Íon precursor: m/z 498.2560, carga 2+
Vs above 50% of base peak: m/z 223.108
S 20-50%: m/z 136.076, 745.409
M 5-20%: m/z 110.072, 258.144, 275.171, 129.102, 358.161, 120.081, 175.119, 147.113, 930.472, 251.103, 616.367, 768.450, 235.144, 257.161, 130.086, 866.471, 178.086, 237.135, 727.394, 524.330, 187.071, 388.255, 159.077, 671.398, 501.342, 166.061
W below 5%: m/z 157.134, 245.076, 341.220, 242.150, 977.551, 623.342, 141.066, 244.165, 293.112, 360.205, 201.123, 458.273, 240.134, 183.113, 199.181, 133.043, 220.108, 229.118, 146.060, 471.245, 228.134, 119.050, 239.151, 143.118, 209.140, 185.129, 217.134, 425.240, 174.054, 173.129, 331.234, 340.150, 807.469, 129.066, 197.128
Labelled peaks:
- y1 +K, 147.113
- y2 +Q, 275.171
- y3 +I, 388.255
- y4 +L, 501.342
- y5 +D, 616.367
- y6 +E, 745.409
- b2 +SY, 251.103
- y1-H2O, 129.102
- y1-NH3, 130.086
- y2-H2O, 257.161
- y2-NH3, 258.144
- y6-H2O, 727.394
- a2, 223.108
- internal DL-CO, 201.123
- internal DL, 229.118
- internal IQ, 242.150
- internal ED, 245.076
- internal YE, 293.112
- internal EDL-H2O, 340.150
- internal EDL, 358.161
- internal EDLI, 471.245
- Imm-Y, 136.076
Peptide: SYEDLIQK
Confidence in the match: secure, 99%
Molecular formula: C44H70N10O16
Share of listed intensity explained: 61%
Backbone bonds with an ion: 6 of 7
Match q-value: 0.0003
From protein: Protein mahjong (LOC118278579, A0A9R0E6Q5)
Location: 700-707
Species: Spodoptera frugiperda

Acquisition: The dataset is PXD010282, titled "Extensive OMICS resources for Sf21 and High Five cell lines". The study covers Spodoptera frugiperda and Trichoplusia ni. Sample details: strain: Sf21; material: cells; extract: tryptic peptides, high pH reversed-phase prefractionated; method: MaxQuant Andromeda peak list, HCD FTMS. The protein sample was treated with trypsin for digestion. Fragments with a clear isotope pattern were recalculated as singly charged ions.